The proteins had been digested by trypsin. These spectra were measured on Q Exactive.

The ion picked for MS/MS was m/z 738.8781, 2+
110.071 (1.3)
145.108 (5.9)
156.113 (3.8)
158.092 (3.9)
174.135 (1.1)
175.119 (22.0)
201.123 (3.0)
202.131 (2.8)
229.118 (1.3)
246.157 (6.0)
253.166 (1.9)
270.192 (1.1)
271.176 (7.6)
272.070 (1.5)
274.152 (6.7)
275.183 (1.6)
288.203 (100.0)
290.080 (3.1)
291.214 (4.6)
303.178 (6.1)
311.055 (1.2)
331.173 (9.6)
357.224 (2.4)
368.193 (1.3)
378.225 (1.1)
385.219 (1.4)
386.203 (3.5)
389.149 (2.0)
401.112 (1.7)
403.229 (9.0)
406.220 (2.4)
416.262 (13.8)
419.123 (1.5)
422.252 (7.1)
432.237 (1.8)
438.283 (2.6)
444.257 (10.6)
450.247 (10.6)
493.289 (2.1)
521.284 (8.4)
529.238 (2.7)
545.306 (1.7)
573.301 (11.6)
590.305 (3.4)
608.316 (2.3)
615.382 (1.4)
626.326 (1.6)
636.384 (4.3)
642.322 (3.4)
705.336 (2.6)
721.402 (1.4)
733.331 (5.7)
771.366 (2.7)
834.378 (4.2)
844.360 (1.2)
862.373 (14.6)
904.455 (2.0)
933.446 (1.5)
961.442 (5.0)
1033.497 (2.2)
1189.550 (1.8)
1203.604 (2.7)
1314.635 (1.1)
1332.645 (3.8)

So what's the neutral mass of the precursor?
It comes to 1475.742 Da, via (m/z − 1.00728) × 2.

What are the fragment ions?
145.11 cleaved tag
158.09 y1-NH3
175.12 y1
201.12 EV-CO internal
229.12 EV internal
246.16 a1
270.19 y2-H2O
271.18 y2-NH3
272.07 EC(+57.02)-H2O internal
274.15 b1
288.20 y2
290.08 EC(+57.02) internal
303.18 a2
331.17 b2
385.22 y3-H2O
386.20 y3-NH3
389.15 C(+57.02)EV internal
401.11 EC(+57.02)E-H2O internal
403.23 y3
416.26 a3
419.12 EC(+57.02)E internal
444.26 b3
545.31 a4
573.30 b4
615.38 y5
705.34 a5
733.33 b5
834.38 a6
844.36 b6-H2O
862.37 b6
904.46 y7
933.45 a7
961.44 b7
1033.50 y8
1189.55 b9
1203.60 y10

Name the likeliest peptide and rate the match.
(+144.10)-EGIEC(+57.02)EVIN(+0.98)LR
Confidence: secure, 99%

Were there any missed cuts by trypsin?
It has none.

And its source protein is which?
Pyruvate dehydrogenase E1 component subunit beta, mitochondrial (Pdhb, Q9D051), residues 259 to 269.

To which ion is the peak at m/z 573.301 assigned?
The peak at m/z 573.301 is b4: the first 4 residues (EGIE), charge 1+.

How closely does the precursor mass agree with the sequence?
The expected m/z is 738.8779, making the error +0.3 ppm.